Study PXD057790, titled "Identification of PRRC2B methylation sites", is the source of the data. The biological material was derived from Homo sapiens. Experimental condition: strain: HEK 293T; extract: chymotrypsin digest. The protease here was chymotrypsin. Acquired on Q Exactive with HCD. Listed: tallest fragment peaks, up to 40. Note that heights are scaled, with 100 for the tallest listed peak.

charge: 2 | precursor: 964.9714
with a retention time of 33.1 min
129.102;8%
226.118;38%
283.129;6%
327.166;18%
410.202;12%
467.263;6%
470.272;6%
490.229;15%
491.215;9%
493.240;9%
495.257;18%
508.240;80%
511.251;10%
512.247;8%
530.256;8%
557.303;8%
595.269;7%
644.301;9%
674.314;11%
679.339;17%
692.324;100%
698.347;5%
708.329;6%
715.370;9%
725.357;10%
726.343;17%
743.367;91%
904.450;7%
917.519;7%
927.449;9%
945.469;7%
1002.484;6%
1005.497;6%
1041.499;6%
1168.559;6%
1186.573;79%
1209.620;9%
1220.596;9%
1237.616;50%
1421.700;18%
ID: ADSKQNVPSGGPVPSPQTY, very strong
Modifications: none
Theoretical neutral mass: 1927.9276 Da
Error: +0.4 ppm
Bond coverage: 10 of 18
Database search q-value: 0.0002
From protein: Protein PRRC2B (PRRC2B, Q5JSZ5)
Precursor neutral mass: 1927.928 Da
Assigned peaks:
  283.13 y2 +TY
  508.24 y4 +PQ
  595.27 y5 +S
  692.32 y6 +P
  945.47 y9 +GPV
  1002.48 y10 +G
  1186.57 y12 +PS
  530.26 b5
  644.30 b6 +N
  743.37 b7 +V
  927.45 b9 +PS
  1041.50 b11 +GG
  1237.62 b13 +PV
  1421.70 b15 +PS
  490.23 y4-H2O
  491.22 y4-NH3
  674.31 y6-H2O
  1168.56 y12-H2O
  512.25 b5-H2O
  725.36 b7-H2O
  726.34 b7-NH3
  1220.60 b13-NH3
  715.37 a7
  1209.62 a13
  226.12 int PQ
  327.17 int PQT
  410.20 int PSPQ
  470.27 int KQNV
  495.26 int PSGGPV
  511.25 int PSPQT